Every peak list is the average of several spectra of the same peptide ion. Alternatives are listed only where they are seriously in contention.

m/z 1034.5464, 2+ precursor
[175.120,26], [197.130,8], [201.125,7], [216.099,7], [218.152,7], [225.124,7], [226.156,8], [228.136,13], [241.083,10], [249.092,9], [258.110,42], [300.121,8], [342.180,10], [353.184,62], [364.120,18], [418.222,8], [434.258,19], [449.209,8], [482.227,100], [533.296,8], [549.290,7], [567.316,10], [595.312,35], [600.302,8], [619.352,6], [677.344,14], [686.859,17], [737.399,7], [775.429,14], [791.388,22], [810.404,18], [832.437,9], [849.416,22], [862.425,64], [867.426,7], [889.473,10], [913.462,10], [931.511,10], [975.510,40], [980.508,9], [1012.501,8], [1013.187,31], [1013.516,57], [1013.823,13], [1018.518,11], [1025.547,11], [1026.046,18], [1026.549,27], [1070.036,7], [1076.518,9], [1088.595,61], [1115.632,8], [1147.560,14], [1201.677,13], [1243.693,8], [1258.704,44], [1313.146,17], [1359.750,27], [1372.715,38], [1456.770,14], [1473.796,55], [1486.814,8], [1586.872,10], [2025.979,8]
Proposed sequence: Q(pyro)IQEINTGILIANGADMKR [0.99]
Intensity explained: 66%
Backbone bonds with an ion: 15 of 18
Protein: Bifunctional protein GlmU (glmU, P0ACC7)
Order not fixed by the main ion series: Q1-I2, G14-A15, M17-K18
Peak assignments: b4 at 482.23, y8 at 862.43, b3 at 353.18, y10 at 1088.60, y14 at 1473.80, y12 at 1258.70, int(QE) at 258.11, y9 at 975.51, b5 at 595.31, y13 at 1359.75, parent-NH3(2+) 13C at 1026.55, y1 at 175.12, y7 at 791.39, b8-H2O at 849.42, y3 at 434.26, b7 at 810.40, parent-NH3(2+) at 1026.05, y6 at 677.34, y14-NH3 at 1456.77, y11 at 1201.68, int(IN) at 228.14, parent-H2O(2+) at 1025.55, a5 at 567.32, y15 at 1586.87, b9 at 980.51, a2 at 197.13, y14(2+) at 737.40, y4 at 549.29, b2 at 225.12, int(NT) at 216.10, b8 at 867.43

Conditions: The sample originates from Escherichia coli. Fragmentation: HCD.